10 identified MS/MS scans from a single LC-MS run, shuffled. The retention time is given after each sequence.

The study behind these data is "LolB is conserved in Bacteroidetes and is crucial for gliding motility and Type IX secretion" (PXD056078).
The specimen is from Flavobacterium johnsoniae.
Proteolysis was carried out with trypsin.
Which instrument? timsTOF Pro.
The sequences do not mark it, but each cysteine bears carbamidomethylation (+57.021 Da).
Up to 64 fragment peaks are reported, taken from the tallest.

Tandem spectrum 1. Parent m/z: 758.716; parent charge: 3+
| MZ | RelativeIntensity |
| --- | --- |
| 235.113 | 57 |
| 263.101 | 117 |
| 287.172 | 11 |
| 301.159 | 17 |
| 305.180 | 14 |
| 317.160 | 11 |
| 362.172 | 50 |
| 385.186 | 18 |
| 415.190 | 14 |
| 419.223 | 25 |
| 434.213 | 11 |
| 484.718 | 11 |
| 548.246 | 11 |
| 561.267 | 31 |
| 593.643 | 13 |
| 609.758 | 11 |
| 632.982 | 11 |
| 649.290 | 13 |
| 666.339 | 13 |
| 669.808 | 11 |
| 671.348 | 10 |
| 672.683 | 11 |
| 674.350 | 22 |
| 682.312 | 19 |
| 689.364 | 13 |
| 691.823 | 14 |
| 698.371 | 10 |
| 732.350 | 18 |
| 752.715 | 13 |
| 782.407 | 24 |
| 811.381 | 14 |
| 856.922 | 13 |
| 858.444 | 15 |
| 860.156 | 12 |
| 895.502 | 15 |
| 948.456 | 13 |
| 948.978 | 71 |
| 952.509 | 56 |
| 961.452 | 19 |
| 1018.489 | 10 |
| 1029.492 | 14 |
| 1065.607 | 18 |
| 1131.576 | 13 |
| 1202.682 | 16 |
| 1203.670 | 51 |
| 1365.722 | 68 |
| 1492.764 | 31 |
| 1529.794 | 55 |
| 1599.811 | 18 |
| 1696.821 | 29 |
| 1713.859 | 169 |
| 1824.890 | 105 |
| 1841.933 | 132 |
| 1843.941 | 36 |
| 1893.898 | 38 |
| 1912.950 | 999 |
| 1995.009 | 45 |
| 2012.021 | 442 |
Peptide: DFVAQNAYYHLGLSYLNTGK
Est. probability: 0.99
Alternatives: none
Fragment matches:
- 263.101: b2
- 287.172: y3-H2O
- 305.180: y3
- 362.172: b3
- 385.186: internal AQNA
- 415.190: b4-H2O
- 419.223: y4
- 561.267: b5
- 671.348: y18+++
- 674.350: y12-H2O++
- 752.715: precursor-H2O+++
- 782.407: y7
- 895.502: y8
- 948.456: y17-NH3++
- 952.509: y9
- 1065.607: y10
- 1365.722: y12
- 1599.811: y14
- 1696.821: y15-NH3
- 1713.859: y15
- 1824.890: y16-NH3
- 1841.933: y16
- 1912.950: y17
- 1995.009: y18-NH3
- 2012.021: y18
Recorded at 45.7 min

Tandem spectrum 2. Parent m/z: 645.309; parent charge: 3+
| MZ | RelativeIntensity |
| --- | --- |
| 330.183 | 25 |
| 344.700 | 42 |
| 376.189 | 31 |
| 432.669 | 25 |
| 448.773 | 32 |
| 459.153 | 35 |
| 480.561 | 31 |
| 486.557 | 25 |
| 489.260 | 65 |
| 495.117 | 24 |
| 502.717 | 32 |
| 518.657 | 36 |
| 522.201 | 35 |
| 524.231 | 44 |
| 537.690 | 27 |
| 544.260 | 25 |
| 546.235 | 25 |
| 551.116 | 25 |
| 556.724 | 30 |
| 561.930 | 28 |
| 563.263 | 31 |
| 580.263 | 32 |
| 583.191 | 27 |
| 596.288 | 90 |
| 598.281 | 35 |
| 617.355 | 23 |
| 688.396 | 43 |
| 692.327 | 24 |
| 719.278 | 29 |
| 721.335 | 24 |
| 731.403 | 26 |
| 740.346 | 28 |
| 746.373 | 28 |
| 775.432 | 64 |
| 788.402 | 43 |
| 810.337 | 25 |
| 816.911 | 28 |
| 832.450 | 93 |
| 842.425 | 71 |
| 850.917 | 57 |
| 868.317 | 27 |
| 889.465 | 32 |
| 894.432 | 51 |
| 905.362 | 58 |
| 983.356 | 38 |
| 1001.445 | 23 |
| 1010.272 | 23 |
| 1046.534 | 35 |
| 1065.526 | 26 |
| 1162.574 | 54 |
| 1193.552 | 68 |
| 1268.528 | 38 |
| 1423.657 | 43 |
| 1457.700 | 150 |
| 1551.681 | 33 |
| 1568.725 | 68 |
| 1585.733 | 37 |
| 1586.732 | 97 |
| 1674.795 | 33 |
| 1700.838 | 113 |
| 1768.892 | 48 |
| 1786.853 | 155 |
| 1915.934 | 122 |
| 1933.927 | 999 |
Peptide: FSIEGHTDNTGSAKINDK
Est. probability: 0.99
Alternatives: none
Fragment matches:
- 330.183: b3-H2O
- 344.700: y6++
- 376.189: y3
- 489.260: y4
- 580.263: b11++
- 596.288: y17+++
- 617.355: y5
- 688.396: y6
- 692.327: y13-NH3++
- 775.432: y7
- 832.450: y8
- 1001.445: b9
- 1162.574: y11
- 1457.700: y14
- 1568.725: y15-H2O
- 1586.732: y15
- 1786.853: y17
- 1933.927: precursor
Recorded at 19.3 min

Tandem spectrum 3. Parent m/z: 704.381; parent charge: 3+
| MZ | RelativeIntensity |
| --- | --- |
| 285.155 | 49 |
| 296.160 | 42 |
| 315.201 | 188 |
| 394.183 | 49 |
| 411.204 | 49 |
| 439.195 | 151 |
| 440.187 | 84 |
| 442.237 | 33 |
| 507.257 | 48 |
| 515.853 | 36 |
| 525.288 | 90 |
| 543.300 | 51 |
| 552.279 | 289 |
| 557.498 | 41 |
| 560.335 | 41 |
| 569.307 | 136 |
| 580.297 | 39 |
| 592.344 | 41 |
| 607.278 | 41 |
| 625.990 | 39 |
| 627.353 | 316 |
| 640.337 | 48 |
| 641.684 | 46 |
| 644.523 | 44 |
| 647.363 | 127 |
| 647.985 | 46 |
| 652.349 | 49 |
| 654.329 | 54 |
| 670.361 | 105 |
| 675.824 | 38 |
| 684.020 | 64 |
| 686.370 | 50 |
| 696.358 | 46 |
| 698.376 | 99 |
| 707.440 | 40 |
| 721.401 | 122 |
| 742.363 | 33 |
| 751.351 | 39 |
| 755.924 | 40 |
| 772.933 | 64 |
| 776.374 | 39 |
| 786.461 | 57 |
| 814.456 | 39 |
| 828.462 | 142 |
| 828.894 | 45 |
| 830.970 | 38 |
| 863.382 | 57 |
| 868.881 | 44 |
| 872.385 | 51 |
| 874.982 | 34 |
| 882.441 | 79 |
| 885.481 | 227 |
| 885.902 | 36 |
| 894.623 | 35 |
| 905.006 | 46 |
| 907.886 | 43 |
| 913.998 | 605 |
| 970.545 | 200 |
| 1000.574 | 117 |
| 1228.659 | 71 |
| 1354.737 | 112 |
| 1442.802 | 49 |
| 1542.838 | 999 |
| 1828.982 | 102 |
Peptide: GNLGNITSTGPVTIDKLDPAK
Est. probability: 0.99
Alternatives: none
Fragment matches:
- 285.155: b3
- 315.201: y3
- 439.195: b5-NH3
- 552.279: b6-NH3
- 569.307: b6
- 627.353: y12++
- 647.363: y19+++
- 652.349: b7-H2O
- 670.361: b7
- 698.376: precursor-H2O+++
- 721.401: y14++
- 828.462: y16++
- 885.481: y17++
- 905.006: y18-H2O++
- 913.998: y18++
- 970.545: y19++
- 1000.574: y9
- 1354.737: y13
- 1542.838: y15
Recorded at 38.0 min

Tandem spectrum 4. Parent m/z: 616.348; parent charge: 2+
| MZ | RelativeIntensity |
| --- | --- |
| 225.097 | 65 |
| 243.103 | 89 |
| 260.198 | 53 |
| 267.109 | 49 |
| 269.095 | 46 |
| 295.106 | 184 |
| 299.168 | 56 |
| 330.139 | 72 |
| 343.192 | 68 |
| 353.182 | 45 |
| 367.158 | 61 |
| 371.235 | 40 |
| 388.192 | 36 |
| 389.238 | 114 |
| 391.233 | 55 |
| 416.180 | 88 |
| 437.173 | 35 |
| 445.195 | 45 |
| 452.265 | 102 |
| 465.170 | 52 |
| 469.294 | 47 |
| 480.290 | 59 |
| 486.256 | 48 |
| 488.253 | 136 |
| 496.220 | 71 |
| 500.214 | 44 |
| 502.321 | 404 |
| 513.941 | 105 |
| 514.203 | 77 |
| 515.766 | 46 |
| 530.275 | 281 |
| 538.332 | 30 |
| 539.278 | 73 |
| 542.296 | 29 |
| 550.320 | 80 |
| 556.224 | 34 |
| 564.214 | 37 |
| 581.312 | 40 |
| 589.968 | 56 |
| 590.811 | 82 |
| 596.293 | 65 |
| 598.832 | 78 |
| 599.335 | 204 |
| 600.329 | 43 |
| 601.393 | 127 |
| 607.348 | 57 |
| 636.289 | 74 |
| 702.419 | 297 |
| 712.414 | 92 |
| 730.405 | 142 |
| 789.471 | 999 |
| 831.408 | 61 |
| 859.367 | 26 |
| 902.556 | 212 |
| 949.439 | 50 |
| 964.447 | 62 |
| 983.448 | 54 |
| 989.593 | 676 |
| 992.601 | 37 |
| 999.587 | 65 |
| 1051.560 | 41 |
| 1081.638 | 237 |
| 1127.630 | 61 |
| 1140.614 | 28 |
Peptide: NQSISTVLELK
Est. probability: 0.99
Alternatives: none
Fragment matches:
- 225.097: b2-H2O
- 260.198: y2
- 330.139: b3
- 371.235: y3-H2O
- 389.238: y3
- 502.321: y4
- 550.320: y10-H2O++
- 601.393: y5
- 607.348: precursor-H2O++
- 789.471: y7
- 902.556: y8
- 989.593: y9
Recorded at 37.9 min

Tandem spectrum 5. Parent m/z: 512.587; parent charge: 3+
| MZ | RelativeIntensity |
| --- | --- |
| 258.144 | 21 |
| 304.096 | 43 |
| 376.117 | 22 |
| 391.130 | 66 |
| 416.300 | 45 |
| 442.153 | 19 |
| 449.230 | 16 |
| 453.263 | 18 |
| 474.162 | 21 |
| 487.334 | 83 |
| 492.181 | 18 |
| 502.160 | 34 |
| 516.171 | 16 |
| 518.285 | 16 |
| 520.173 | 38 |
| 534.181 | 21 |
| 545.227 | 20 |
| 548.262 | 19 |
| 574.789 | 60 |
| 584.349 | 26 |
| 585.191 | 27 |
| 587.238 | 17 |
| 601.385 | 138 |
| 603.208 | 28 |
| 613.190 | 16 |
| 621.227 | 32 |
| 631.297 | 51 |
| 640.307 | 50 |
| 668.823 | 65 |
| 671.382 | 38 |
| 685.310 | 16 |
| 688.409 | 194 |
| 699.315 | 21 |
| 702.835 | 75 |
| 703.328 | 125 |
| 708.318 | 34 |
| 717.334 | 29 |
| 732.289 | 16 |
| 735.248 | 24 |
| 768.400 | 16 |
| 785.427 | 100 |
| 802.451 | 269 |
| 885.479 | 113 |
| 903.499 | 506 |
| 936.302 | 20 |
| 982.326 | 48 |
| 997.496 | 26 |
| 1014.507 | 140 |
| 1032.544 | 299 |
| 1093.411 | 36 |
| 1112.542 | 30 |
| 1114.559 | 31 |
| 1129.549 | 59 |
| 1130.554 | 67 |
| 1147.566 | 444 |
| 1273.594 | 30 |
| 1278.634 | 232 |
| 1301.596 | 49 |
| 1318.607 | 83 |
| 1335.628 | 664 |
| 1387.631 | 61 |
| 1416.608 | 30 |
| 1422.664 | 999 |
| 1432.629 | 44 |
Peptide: LSGMDETNSNALKR
Est. probability: 0.99
Alternatives: none
Fragment matches:
- 258.144: b3
- 304.096: internal GMD
- 376.117: internal MDE
- 391.130: internal SGMD
- 416.300: y3
- 487.334: y4
- 584.349: y5-NH3
- 631.297: y11-NH3++
- 671.382: y6-NH3
- 688.409: y6
- 702.835: y13-H2O++
- 703.328: y13-NH3++
- 785.427: y7-NH3
- 802.451: y7
- 903.499: y8
- 1032.544: y9
- 1129.549: y10-H2O
- 1130.554: y10-H2O isotope
- 1147.566: y10
- 1318.607: y12-NH3
- 1335.628: y12
- 1422.664: y13
Recorded at 18.1 min

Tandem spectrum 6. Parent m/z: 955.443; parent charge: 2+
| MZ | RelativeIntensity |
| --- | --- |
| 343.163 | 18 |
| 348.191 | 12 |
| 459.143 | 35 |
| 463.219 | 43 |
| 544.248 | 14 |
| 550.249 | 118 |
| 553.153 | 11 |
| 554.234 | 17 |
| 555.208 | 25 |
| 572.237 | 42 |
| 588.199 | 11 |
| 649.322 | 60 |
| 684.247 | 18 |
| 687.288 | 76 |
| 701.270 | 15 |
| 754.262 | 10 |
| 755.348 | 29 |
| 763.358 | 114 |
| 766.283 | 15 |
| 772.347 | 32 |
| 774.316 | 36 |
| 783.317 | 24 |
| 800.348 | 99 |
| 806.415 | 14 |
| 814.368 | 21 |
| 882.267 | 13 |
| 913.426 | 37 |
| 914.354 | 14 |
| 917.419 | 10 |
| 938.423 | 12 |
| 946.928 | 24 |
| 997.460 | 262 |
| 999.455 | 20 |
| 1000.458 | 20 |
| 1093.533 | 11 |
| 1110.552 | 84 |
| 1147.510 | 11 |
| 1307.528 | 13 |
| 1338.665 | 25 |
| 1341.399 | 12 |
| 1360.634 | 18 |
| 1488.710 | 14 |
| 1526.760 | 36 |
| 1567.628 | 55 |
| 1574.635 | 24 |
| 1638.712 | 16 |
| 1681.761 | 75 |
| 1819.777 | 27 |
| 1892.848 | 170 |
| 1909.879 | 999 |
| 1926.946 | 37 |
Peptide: VENNDDIISFNVSDNSK
Est. probability: 0.99
Alternatives: none
Fragment matches:
- 343.163: b3
- 348.191: y3
- 463.219: y4
- 550.249: y5
- 555.208: b5-NH3
- 572.237: b5
- 649.322: y6
- 763.358: y7
- 772.347: a7
- 783.317: b7-NH3
- 800.348: b7
- 913.426: b8
- 946.928: precursor-NH3++
- 997.460: y9
- 1000.458: b9
- 1093.533: y10-NH3
- 1110.552: y10
- 1147.510: b10
- 1338.665: y12
- 1360.634: b12
- 1681.761: y15
- 1909.879: precursor
Recorded at 36.6 min

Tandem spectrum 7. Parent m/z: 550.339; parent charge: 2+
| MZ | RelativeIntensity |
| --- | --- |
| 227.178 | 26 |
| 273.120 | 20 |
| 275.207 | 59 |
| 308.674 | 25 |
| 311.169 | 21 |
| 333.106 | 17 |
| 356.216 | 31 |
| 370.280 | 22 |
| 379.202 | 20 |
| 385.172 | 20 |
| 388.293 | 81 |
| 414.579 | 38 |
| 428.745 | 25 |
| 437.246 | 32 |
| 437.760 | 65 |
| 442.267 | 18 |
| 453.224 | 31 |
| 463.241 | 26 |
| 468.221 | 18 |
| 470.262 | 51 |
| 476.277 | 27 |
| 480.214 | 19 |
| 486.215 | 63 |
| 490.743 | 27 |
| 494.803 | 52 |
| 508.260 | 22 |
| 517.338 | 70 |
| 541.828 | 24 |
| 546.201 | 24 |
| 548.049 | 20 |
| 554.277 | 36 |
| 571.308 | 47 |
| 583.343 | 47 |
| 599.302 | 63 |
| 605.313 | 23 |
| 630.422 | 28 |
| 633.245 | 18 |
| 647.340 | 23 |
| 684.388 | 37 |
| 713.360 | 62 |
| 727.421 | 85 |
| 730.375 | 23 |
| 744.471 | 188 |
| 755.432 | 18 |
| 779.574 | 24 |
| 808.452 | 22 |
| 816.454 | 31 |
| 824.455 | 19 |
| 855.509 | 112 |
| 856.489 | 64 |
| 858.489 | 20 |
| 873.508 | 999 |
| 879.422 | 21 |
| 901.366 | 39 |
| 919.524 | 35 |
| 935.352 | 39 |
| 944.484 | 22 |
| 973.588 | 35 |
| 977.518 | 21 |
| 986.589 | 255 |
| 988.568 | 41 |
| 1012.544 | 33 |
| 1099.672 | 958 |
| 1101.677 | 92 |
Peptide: IIENLELKK
Est. probability: 0.99
Alternatives: none
Fragment matches:
- 227.178: b2
- 275.207: y2
- 356.216: b3
- 370.280: y3-H2O
- 388.293: y3
- 428.745: y7-NH3++
- 442.267: a4
- 470.262: b4
- 517.338: y4
- 541.828: precursor-NH3++
- 583.343: b5
- 630.422: y5
- 727.421: y6-NH3
- 744.471: y6
- 808.452: b7-NH3
- 855.509: y7-H2O
- 856.489: y7-NH3
- 873.508: y7
- 986.589: y8
- 1099.672: precursor
Recorded at 24.6 min

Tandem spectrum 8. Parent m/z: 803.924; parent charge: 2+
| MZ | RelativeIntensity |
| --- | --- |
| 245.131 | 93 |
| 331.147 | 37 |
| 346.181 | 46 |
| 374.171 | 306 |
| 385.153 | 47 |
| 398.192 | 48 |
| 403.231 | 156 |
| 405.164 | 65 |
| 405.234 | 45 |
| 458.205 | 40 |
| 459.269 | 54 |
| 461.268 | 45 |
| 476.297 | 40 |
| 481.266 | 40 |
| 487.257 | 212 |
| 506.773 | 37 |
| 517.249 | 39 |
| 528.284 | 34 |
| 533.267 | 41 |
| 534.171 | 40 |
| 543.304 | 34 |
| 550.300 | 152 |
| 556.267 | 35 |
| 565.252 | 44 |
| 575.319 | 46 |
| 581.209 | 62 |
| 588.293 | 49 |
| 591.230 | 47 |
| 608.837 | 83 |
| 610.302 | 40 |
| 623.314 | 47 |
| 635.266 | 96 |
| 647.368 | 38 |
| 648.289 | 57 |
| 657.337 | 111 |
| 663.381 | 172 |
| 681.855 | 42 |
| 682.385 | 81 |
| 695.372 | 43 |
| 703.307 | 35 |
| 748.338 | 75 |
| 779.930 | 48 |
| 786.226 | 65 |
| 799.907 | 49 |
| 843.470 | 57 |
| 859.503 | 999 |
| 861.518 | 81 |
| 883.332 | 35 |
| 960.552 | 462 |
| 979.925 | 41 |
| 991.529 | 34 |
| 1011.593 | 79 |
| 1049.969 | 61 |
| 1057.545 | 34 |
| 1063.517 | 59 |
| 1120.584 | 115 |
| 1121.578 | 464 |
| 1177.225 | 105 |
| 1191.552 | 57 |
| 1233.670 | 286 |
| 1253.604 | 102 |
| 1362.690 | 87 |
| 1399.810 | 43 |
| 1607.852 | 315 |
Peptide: MLELCTPVIFANAK
Est. probability: 0.99
Alternatives: none
Fragment matches:
- 245.131: b2
- 346.181: a3
- 374.171: b3
- 403.231: y4
- 458.205: internal CTPV
- 487.257: b4
- 533.267: y5-NH3
- 550.300: y5
- 663.381: y6
- 681.855: y12++
- 748.338: b6
- 859.503: y8
- 960.552: y9
- 1057.545: b9
- 1120.584: y10
- 1233.670: y11
- 1362.690: y12
Recorded at 49.4 min

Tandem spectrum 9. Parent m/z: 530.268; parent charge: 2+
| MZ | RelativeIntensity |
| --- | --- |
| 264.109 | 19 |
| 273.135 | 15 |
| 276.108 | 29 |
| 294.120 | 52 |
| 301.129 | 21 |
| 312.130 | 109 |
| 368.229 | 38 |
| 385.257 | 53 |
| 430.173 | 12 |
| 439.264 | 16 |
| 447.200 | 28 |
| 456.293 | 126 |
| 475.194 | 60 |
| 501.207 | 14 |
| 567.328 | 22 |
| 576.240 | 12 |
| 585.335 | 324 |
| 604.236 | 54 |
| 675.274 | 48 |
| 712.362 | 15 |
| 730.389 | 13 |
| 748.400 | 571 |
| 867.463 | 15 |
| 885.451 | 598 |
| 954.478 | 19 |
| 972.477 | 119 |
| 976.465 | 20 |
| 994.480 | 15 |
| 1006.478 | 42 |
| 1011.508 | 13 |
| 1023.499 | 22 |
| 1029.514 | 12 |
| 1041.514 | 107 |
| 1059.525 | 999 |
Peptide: SSHYEAPIR
Est. probability: 0.99
Alternatives: none
Fragment matches:
- 273.135: internal HY-CO
- 294.120: b3-H2O
- 301.129: internal HY
- 312.130: b3
- 368.229: y3-NH3
- 385.257: y3
- 430.173: internal HYE
- 439.264: y4-NH3
- 447.200: a4
- 456.293: y4
- 475.194: b4
- 501.207: internal HYEA
- 567.328: y5-H2O
- 576.240: a5
- 585.335: y5
- 604.236: b5
- 675.274: b6
- 730.389: y6-H2O
- 748.400: y6
- 885.451: y7
- 954.478: y8-H2O
- 1059.525: precursor
Recorded at 14.1 min

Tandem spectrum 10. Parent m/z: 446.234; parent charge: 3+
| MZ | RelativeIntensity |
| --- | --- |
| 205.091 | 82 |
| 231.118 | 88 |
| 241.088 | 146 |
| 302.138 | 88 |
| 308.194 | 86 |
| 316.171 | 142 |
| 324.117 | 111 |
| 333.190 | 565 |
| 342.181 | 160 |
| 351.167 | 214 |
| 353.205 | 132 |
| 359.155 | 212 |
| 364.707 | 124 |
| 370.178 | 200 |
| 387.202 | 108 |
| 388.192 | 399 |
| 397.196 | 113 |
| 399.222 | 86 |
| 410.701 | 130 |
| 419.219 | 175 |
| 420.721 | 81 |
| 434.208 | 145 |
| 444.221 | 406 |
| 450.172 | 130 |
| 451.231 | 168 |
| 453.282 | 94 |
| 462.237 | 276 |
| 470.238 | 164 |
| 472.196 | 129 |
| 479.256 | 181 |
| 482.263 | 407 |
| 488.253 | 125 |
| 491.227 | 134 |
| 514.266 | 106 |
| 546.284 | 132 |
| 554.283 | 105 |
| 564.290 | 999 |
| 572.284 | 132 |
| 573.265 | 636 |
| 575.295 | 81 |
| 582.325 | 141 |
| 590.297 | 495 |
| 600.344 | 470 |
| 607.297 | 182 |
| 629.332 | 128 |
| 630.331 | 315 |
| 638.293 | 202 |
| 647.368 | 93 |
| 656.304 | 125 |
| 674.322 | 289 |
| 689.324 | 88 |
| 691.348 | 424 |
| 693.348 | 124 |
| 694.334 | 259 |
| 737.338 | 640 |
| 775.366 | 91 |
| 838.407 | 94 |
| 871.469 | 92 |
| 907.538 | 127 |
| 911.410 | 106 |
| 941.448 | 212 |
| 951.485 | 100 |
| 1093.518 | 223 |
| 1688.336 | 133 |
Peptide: QKELFTQEWK
Est. probability: 0.99
Alternatives: none
Fragment matches:
- 316.171: y2-NH3
- 333.190: y2
- 359.155: internal TQE
- 410.701: y6-H2O++
- 444.221: y3-H2O
- 462.237: y3
- 482.263: b4-NH3
- 572.284: y4-H2O
- 573.265: y4-NH3
- 590.297: y4
- 629.332: b5-NH3
- 674.322: y5-NH3
- 691.348: y5
- 838.407: y6
- 951.485: y7
Recorded at 28.1 min